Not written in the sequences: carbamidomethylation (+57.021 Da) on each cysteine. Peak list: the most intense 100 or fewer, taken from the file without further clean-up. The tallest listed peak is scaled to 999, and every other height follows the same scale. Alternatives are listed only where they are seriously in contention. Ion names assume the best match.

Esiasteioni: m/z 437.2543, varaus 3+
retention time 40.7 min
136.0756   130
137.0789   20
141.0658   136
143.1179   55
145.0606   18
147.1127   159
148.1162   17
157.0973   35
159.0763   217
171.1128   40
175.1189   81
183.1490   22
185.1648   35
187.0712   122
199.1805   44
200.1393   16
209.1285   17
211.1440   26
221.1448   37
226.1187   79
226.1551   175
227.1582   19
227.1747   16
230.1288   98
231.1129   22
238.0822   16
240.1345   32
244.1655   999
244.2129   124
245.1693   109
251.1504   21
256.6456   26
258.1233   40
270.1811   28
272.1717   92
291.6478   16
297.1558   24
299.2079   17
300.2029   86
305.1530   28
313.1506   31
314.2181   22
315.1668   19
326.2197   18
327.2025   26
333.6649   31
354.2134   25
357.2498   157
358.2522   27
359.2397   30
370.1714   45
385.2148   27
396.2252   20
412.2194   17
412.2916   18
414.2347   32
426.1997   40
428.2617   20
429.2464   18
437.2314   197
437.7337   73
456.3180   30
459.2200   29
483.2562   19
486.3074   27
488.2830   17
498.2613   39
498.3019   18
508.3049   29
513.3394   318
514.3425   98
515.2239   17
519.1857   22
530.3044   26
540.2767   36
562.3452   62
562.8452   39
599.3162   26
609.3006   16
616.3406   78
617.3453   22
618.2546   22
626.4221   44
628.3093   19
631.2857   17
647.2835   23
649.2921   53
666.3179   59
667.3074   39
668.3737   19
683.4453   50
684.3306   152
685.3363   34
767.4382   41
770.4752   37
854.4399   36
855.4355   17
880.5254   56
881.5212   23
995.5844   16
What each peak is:
143.1179  internal GL-CO
145.0606  internal SG
147.1127  y1
148.1162  y1 M+1
157.0973  internal GV
159.0763  a2
171.1128  internal GL
183.1490  internal IP-CO
187.0712  b2
211.1440  internal IP
226.1187  internal PQ
226.1551  y2-H2O
227.1582  y2-H2O M+1
244.1655  y2
245.1693  y2 M+1
270.1811  internal LGV
297.1558  b3-H2O
305.1530  b6-H2O^2
313.1506  internal PQS
315.1668  b3
327.2025  internal GLGV
333.6649  b7-H2O^2
354.2134  internal KPQ
357.2498  y3
358.2522  y3 M+1
370.1714  internal PQSG
412.2194  b4
456.3180  y4
483.2562  internal EKPQ
498.3019  y10^2
513.3394  y5
514.3425  y5 M+1
540.2767  b5
562.3452  y11^2
562.8452  y11^2 M+1
609.3006  b6-H2O
626.4221  y6
666.3179  b7-H2O
667.3074  b7-NH3
683.4453  y7
684.3306  b7
685.3363  b7 M+1
770.4752  y8
854.4399  b9
855.4355  b9 M+1
880.5254  y9-H2O
881.5212  y9-H2O M+1
995.5844  y10
Candidate: GEKPQSGLGVIPK
Estimated probability: 0.99
Formula: C58H100N16O18; Monoisotopic mass: 1308.7402 Da; Matched intensity: 63%; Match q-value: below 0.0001; Neutral mass: 1308.741 Da; Order not shown by the fragments: G1-E2

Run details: The origin of the sample is Entamoeba histolytica HM-1:IMSS. The sample: strain: HM-1:IMSS; material: trophozoites; genotype: empty vector (pEhEx-HA mock); treatment: DSP crosslinking; medium: BIS medium; extract: anti-HA co-immunoprecipitation eluate. The peptides come from proteins digested with trypsin. The instrument used was Orbitrap Fusion Lumos.